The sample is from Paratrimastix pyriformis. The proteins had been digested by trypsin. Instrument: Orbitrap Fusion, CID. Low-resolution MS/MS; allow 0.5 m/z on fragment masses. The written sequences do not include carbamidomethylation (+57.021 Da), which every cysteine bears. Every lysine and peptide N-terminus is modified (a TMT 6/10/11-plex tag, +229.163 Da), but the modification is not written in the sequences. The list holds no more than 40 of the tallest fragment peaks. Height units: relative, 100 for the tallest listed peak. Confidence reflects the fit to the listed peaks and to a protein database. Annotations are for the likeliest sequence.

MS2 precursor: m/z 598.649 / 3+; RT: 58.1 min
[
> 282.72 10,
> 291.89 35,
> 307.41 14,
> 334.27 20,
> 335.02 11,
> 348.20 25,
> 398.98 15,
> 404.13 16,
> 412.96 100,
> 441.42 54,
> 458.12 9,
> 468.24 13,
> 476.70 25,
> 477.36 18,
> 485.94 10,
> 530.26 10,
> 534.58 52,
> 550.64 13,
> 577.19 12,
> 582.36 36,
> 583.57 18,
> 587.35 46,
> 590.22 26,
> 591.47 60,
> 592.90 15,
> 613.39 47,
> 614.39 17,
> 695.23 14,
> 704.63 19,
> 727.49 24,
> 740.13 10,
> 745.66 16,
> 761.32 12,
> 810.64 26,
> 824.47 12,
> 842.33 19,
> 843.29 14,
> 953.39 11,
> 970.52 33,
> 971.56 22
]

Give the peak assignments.
613.39 y5, 307.41 y5^2, 727.49 y6, 842.33 y7, 970.52 y9, 485.94 y9^2, 550.64 y10^2, 582.36 b3, 291.89 b3^2, 348.20 b4^2, 824.47 b5, 412.96 b5^2, 441.42 b6^2, 534.58 b8^2, 591.47 b9^2, 704.63 b11^2, 810.64 b13^2, 476.70 b7^2 or y9-H2O^2, 592.90 precursor-H2O^3, 614.39 y5+i, 971.56 y9+i

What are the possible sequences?
HTNIEGADNPELVR
Confidence in the match: almost certain, 99%

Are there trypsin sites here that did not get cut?
None were missed.

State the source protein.
Hect e3 ubiquitin (PAPYR_5611, A0ABQ8UHC6), residues 3556 to 3569.

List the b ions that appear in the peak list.
b3, b4, b5, b6, b8, b9, b11 and b13.